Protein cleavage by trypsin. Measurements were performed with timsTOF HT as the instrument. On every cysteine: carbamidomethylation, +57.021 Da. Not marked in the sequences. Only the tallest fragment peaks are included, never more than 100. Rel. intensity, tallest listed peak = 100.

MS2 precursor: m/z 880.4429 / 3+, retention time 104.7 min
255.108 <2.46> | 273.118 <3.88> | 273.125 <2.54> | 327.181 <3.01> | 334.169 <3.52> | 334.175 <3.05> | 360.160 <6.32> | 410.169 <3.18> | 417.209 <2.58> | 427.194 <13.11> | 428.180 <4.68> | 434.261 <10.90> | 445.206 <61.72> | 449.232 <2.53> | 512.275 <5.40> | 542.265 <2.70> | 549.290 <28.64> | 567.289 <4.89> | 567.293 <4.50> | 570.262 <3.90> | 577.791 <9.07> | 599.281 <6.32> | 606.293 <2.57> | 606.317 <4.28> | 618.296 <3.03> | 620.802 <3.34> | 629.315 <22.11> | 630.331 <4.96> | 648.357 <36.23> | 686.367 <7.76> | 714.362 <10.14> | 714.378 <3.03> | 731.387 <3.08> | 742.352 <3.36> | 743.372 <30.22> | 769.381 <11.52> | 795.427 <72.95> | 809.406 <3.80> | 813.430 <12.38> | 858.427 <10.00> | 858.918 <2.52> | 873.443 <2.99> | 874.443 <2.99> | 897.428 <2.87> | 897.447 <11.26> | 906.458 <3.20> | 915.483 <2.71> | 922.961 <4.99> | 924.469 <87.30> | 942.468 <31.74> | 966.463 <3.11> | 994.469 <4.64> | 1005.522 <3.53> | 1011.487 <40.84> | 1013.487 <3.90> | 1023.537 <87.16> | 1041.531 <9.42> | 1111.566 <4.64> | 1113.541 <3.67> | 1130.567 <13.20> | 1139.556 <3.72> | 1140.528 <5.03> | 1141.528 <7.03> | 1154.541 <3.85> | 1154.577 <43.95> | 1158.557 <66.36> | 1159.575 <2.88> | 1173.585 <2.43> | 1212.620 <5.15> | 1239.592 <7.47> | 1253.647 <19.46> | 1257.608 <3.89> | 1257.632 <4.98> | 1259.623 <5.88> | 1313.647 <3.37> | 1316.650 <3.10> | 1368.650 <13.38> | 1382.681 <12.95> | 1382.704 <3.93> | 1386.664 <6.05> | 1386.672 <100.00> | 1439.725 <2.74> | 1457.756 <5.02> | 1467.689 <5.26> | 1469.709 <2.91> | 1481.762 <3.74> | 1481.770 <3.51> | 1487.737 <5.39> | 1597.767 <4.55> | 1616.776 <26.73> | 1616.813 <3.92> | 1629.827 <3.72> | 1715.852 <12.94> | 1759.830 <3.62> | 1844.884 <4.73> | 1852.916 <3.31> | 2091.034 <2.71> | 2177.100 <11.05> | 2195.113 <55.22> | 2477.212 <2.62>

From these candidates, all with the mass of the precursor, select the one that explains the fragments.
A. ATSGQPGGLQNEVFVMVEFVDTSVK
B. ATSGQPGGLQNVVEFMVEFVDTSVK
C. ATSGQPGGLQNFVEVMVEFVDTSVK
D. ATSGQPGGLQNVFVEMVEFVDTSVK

C; ATSGQPGGLQNFVEVMVEFVDTSVK.

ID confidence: very strong
Assignments:
internal SGQ-H2O: 255.11
internal SGQ: 273.12
internal EVM: 360.16
a5: 417.21
b5-H2O: 427.19
b5-NH3: 428.18
y4: 434.26
b5: 445.21
y9^2: 512.28
b6: 542.27
y5: 549.29
internal PGGLQN: 567.29
y10^2: 577.79
b7: 599.28
y6: 648.36
b9: 769.38
y7: 795.43
parent-H2O^3: 874.44
b10: 897.45
y8-H2O: 906.46
y8: 924.47
b11-NH3: 994.47
y9-H2O: 1005.52
b11: 1011.49
y9: 1023.54
a12: 1130.57
b12-NH3: 1141.53
y10: 1154.58
b12: 1158.56
y11: 1253.65
b13: 1257.63
b14-H2O: 1368.65
y12: 1382.68
b14: 1386.66
y13: 1481.76
b16: 1616.78
b17: 1715.85
b18: 1844.88
y16-H2O: 1852.92
b20: 2091.03
y20-H2O: 2177.10
y20: 2195.11